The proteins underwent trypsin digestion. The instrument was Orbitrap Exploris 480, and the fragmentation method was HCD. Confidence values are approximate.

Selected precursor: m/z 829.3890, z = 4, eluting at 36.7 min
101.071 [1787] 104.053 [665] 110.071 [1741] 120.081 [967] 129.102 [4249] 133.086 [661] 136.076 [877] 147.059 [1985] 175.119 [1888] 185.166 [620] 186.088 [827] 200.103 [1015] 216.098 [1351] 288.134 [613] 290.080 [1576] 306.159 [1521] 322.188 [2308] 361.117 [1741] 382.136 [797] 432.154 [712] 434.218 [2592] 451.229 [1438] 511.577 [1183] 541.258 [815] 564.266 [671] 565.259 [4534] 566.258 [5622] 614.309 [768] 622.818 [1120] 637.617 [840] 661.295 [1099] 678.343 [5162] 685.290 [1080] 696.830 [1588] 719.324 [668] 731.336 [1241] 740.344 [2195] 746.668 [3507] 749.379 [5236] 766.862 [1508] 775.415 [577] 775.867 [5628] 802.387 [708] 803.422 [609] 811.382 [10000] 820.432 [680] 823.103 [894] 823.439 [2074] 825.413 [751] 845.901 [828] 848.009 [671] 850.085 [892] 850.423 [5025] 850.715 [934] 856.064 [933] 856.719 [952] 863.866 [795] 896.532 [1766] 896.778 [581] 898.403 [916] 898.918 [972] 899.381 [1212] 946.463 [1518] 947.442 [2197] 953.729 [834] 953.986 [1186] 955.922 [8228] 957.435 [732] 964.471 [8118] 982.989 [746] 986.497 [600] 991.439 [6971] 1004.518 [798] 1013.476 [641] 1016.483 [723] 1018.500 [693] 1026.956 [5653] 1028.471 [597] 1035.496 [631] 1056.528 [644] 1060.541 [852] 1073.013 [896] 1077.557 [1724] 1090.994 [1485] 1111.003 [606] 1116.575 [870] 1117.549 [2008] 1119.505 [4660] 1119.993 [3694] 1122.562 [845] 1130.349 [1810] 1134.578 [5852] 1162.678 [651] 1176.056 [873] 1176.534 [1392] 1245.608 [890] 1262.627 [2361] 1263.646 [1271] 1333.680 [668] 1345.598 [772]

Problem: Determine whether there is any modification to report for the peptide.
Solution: Yes. Mods: propionamide on C17.

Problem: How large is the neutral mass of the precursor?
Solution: It comes to 3313.527 Da, via (m/z − 1.00728) × 4.

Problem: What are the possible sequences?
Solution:
- ALHEDPSNDRGSLSAAC(+71.04)DAAQGLNTALMQMR (high)

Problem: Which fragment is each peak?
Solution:
175.12  y(1)
306.16  y(2)
434.22  y(3)
565.26  y(4)
678.34  y(5)
749.38  y(6)
850.42  y(7)
964.47  y(8)
1077.56  y(9)
1134.58  y(10)
1262.63  y(11)
1333.68  y(12)
1018.50  y(19)(2+)
322.19  b(3)
451.23  b(4)
566.26  b(5)
696.83  b(13)(2+)
740.34  b(14)(2+)
775.87  b(15)(2+)
811.38  b(16)(2+)
541.26  b(16)(3+)
898.40  b(17)(2+)
955.92  b(18)(2+)
637.62  b(18)(3+)
991.44  b(19)(2+)
661.30  b(19)(3+)
1026.96  b(20)(2+)
1090.99  b(21)(2+)
1119.51  b(22)(2+)
746.67  b(22)(3+)
856.06  b(25)(3+)
946.46  y(8)-H2O
947.44  y(8)-NH3
1116.58  y(10)-H2O
1117.55  y(10)-NH3
1245.61  y(11)-NH3
622.82  y(11)-H2O(2+)
731.34  b(14)-H2O(2+)
766.86  b(15)-H2O(2+)
186.09  internal QG
200.10  internal AQ
216.10  internal NT
290.08  internal C(+71.04)D
361.12  internal AC(+71.04)D
382.14  internal HED
432.15  internal AAC(+71.04)D
101.07  immonium Q
104.05  immonium M
110.07  immonium H

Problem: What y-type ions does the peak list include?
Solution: y1, y2, y3, y4, y5, y6, y7, y8, y9, y10, y11, y12 and y19.

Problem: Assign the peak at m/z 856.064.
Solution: The peak at m/z 856.064 comes from b(25)(3+), that is, the first 25 residues (ALHEDPSNDRGSLSAACDAAQGLNT), charge 3+.